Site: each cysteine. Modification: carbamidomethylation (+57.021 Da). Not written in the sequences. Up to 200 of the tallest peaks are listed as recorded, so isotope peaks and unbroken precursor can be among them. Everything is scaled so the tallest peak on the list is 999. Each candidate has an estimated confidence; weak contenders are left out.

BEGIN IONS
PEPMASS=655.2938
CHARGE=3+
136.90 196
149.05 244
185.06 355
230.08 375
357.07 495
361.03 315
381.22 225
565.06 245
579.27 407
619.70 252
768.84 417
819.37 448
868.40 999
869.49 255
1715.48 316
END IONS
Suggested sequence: NDPTDDETRYNYVYAK
Probability: 90%
Elemental formula: C85H122N22O32; Precursor mass error: +0.0 ppm; Cleavages seen: 4 of 15; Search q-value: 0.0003; Protein: BatC-like protein (Fjoh_0721, A5FM13); Location: 121-136; Measured neutral mass: 1962.860 Da
Fragment annotation: 230.08 b2, 381.22 y3, 768.84 y12²⁺, 819.37 y13²⁺

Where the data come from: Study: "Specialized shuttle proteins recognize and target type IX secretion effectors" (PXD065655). The sample analysed here came from Flavobacterium johnsoniae. Sample details: strain: CJ1827 (streptomycin-resistant derivative of ATCC 17061); material: cell lysate; medium: Casitone Yeast Extract (CYE); extract: anti-GFP co-immunoprecipitation after DSSO cross-linking. Digestion was done with trypsin. Acquisition was done on Q Exactive Plus. Where isotope peaks gave a fragment's charge, it was converted to its singly charged m/z.